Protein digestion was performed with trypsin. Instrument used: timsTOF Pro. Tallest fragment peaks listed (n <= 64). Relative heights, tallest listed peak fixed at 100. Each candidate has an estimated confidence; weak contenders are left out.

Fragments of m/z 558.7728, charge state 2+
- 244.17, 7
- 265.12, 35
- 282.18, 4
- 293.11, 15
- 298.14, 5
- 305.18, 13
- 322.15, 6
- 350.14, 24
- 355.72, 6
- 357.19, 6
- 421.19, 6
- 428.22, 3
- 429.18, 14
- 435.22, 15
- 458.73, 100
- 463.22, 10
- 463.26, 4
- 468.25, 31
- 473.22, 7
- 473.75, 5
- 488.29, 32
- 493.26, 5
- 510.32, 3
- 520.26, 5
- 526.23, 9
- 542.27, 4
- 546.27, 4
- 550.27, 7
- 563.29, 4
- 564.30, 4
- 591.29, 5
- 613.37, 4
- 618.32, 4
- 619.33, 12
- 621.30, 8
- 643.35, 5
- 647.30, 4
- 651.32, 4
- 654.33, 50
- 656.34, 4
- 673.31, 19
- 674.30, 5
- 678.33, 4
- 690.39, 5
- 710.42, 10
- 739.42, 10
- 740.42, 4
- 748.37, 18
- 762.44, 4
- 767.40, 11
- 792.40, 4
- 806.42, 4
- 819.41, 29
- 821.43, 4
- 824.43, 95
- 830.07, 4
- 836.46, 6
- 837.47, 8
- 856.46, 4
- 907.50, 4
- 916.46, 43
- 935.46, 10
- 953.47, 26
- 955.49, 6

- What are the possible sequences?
  YEGLWYASK
Reliability: almost certain, 99%

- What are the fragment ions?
  305.18 → y3 +ASK
468.25 → y4 +Y
654.33 → y5 +W
767.40 → y6 +L
824.43 → y7 +G
953.47 → y8 +E
293.11 → b2 +YE
350.14 → b3 +G
463.22 → b4 +L
806.42 → y7-H2O
935.46 → y8-H2O
265.12 → a2
435.22 → a4
357.19 → int(GLW)
421.19 → int(WYA)
520.26 → int(GLWY)

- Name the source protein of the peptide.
  Aminopeptidase (CE91St7_24090, A0AA37NMY9), residues 379 to 387; the same sequence is also encoded elsewhere (other genes: 2).

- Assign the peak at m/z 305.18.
  What appears at m/z 305.18 is y3, namely the last 3 residues (ASK), charge 1+.

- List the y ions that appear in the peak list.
  y3, y4, y5, y6, y7 and y8.

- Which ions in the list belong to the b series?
  b2, b3 and b4.